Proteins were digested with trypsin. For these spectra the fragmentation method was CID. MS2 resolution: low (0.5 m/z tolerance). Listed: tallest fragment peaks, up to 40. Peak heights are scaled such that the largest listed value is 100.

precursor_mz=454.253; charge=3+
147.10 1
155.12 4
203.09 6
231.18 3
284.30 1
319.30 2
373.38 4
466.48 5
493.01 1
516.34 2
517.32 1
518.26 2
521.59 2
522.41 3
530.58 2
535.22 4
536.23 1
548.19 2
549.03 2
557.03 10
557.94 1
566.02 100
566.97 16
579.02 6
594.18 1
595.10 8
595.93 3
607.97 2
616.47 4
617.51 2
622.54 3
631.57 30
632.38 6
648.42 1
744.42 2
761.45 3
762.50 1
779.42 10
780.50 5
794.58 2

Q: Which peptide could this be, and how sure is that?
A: VMAQHGGLGIIHK
Estimated confidence: secure
Other possibilities: none

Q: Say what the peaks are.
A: 557.03 y(11)-NH3++ or y(11)-H2O++, 566.02 y(11)++, 631.57 y(12)++

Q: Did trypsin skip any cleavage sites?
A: None were missed.